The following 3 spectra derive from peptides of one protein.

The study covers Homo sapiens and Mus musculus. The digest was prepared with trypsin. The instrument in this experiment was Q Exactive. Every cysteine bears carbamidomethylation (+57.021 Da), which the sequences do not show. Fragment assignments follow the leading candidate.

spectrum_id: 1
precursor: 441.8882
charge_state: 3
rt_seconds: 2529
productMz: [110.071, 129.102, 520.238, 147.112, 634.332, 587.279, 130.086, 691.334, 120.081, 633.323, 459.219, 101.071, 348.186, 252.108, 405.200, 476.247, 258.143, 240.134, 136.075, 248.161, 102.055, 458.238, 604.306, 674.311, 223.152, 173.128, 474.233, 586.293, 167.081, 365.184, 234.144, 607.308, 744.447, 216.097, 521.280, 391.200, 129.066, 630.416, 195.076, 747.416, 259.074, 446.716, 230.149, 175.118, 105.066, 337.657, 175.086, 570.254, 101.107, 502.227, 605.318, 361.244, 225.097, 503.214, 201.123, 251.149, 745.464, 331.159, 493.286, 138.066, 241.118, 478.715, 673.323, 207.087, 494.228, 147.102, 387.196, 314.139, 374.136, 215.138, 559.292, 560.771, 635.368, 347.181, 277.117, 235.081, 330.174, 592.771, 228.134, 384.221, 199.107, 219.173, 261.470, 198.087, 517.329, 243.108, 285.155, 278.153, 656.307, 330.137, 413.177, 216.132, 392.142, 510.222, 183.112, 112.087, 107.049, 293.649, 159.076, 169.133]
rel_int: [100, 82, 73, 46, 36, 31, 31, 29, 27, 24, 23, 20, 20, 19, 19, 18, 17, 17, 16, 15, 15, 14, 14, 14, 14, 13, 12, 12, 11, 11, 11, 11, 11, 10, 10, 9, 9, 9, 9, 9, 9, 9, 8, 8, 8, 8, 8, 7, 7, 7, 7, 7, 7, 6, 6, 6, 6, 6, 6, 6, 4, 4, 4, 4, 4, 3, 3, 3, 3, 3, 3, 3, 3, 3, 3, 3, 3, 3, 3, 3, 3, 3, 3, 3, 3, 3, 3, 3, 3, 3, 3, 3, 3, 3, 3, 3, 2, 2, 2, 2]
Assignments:
y1 +K: 147.112
y2 +S: 234.144
y3 +N: 348.186
y4 +Q: 476.247
y5 +Q: 604.306
y6 +S: 691.334
b2 +KE: 258.143
b4 +FD: 520.238
b5 +I: 633.323
y1-18: 129.102
y1-17: 130.086
y2-18: 216.132
y3-18: 330.174
y3-17: 331.159
y4-18: 458.238
y4-17: 459.219
y5-18: 586.293
y5-17: 587.279
y5-18(2+): 293.649
y6-18: 673.323
y6-17: 674.311
y6-17(2+): 337.657
b2-18: 240.134
b2-17: 241.118
b3-18: 387.196
b4-18: 502.227
b4-17: 503.214
b4-17(2+): 252.108
a1: 101.107
a2: 230.149
internal IS-28: 173.128
internal IS-18: 183.112
internal SQ-18: 198.087
internal IS: 201.123
internal SQ: 216.097
internal QN: 243.108
internal EF: 277.117
internal QNS: 330.137
internal EFD-18: 374.136
internal EFD: 392.142
imm(Q): 101.071
imm(E): 102.055
imm(F): 120.081
Putative peptide: KEFDISQQNSK
Reliability: near certain
Likely also present: HNLGVLTK, charge 2, m/z 441.26; its peaks: y2 248.161, y3 361.244, y5 517.329, b5 521.280, y6 630.416

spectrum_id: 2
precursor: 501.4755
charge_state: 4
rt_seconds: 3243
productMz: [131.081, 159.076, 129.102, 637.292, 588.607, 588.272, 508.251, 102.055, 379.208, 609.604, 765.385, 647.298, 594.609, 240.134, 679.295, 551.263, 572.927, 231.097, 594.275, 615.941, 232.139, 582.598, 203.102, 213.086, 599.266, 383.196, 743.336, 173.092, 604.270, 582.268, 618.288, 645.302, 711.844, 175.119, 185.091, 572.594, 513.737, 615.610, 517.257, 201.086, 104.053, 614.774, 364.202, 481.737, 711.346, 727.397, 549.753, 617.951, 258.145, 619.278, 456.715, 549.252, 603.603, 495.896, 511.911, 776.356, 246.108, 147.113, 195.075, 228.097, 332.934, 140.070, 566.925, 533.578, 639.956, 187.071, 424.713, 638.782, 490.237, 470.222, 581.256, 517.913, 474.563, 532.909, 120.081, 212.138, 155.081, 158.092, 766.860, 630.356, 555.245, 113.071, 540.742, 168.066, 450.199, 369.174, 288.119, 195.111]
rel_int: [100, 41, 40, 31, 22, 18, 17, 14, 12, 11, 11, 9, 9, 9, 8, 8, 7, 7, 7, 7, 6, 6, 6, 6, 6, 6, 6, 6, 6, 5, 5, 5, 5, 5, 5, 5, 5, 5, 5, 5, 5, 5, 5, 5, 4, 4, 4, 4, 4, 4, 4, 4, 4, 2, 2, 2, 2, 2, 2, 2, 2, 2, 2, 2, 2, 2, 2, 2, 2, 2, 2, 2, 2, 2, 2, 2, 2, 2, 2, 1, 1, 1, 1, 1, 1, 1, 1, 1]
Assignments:
y1 +R: 175.119
y2 +G: 232.139
y3 +F: 379.208
y4 +E: 508.251
y5 +E: 637.292
y6 +K: 765.385
y6(2+): 383.196
y7(2+) +M(+15.99): 456.715
y8(2+) +N: 513.737
y9(2+) +A: 549.252
y10(2+) +M: 614.774
y11(2+) +E: 679.295
y12(2+) +K: 743.336
y12(3+): 495.896
y14(3+) +TE: 572.594
y15(3+) +E: 615.610
b2 +SA: 159.076
b3 +E: 288.119
y1-17: 158.092
y4-18: 490.237
y5-18: 619.278
y7-64(2+): 424.713
y8-64(2+): 481.737
y9-64(2+): 517.257
y9-17(2+): 540.742
y11-64(2+): 647.298
y12-64(2+): 711.346
a2: 131.081
internal AE-28: 173.092
internal AE: 201.086
internal ET-28: 203.102
internal ET-18: 213.086
internal ET: 231.097
internal EK-18: 240.134
internal EK: 258.145
imm(E): 102.055
imm(M): 104.053
imm(F): 120.081
y9(2+) M+1: 549.753
y14(3+) M+1: 572.927
y15(3+) M+1: 615.941
y12-64(2+) M+1: 711.844
Putative peptide: SAETEKEMANM(+15.99)KEEFGR
Reliability: near certain

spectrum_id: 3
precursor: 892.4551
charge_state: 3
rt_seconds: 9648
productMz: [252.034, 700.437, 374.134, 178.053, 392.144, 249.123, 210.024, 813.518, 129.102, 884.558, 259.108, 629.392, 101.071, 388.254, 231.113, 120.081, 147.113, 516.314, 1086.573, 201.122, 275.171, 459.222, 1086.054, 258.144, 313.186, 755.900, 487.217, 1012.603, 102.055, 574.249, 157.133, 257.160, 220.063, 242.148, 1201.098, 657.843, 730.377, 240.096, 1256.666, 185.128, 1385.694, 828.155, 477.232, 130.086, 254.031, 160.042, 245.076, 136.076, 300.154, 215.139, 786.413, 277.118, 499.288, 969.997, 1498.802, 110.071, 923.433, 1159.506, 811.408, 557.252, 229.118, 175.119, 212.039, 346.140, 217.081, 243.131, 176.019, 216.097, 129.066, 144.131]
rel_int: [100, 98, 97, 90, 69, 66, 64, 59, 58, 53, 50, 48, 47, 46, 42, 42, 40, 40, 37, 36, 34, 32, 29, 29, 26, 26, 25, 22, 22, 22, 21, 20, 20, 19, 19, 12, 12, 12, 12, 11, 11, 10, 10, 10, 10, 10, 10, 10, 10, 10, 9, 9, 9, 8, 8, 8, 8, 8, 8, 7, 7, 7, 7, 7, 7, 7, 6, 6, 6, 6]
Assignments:
y1 +K: 147.113
y2 +Q: 275.171
y3 +L: 388.254
y4 +Q: 516.314
y5 +L: 629.392
y6 +A: 700.437
y7 +L: 813.518
y8 +A: 884.558
y9 +Q: 1012.603
y11 +DE: 1256.666
y13 +IE: 1498.802
y19(2+): 1086.054
b2 +EF: 277.118
b3 +D: 392.144
b21(2+): 1201.098
y1-18: 129.102
y1-17: 130.086
y2-18: 257.160
y2-17: 258.144
y4-17: 499.288
y17-17(2+): 969.997
b2-18: 259.108
b3-18: 374.134
b4-18: 487.217
b5-18: 574.249
a1: 102.055
a2: 249.123
internal AL-28: 157.133
internal AL: 185.128
internal IS: 201.122
internal IE-28: 215.139
internal SQ: 216.097
internal ED-28: 217.081
internal DI: 229.118
internal LQ: 242.148
internal IE: 243.131
internal ED: 245.076
internal QAL: 313.186
imm(Q): 101.071
imm(F): 120.081
Putative peptide: EFDISQQNSKIEDEQALALQLQK
Reliability: near certain

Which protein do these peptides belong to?
Myosin-6 (Myh6, Q02566, Mus musculus).